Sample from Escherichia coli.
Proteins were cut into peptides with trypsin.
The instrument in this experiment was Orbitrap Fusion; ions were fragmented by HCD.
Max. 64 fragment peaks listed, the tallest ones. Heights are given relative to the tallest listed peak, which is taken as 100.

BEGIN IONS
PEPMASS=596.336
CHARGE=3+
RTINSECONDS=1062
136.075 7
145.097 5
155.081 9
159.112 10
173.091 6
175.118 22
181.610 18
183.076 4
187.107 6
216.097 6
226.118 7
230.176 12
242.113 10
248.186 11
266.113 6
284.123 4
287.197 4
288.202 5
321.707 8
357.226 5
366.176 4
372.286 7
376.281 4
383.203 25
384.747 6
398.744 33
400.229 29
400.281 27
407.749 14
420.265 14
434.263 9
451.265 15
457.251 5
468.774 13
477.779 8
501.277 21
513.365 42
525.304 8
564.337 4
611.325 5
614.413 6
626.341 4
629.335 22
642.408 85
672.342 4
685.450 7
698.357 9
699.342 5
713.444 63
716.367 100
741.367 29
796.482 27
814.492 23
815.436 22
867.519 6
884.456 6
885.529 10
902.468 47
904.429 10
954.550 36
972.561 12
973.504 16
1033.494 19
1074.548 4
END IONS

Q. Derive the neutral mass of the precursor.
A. In daltons, 1785.986, from (m/z − 1.00728) × 3.

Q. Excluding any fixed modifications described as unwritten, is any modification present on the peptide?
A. Yes - a TMT 6/10/11-plex tag on the N-terminus.

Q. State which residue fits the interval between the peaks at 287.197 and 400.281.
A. That is a gap of 113.084, so it matches leucine or isoleucine (L/I) (residue mass 113.084).

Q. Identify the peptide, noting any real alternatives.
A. (tmt)-GILEATASVSQTPQR
Probability correct: 99%

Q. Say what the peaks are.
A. y6+ at 716.367 | b4+ at 642.408 | b5+ at 713.444 | y8+ at 902.468 | b3+ at 513.365 | b8-H2O+ at 954.550 | y3+ at 400.229 | b2+ at 400.281 | b6-H2O+ at 796.482 | y3-NH3+ at 383.203 | b6+ at 814.492 | y1+ at 175.118 | y7+ at 815.436 | y5+ at 629.335 | y4+ at 501.277 | y9+ at 973.504 | b8+ at 972.561 | internal-SV-CO at 159.112 | b7+ at 885.529 | y6-H2O+ at 698.357 | internal-AT-H2O at 155.081 | a2+ at 372.286 | internal-PQ at 226.118 | y8-H2O+ at 884.456 | internal-SQ at 216.097 | internal-SV at 187.107 | b7-H2O+ at 867.519 | internal-AT at 173.091 | internal-AT-CO at 145.097 | y6-NH3+ at 699.342 | y5-H2O+ at 611.325 | b1+ at 287.197 | y10+ at 1074.548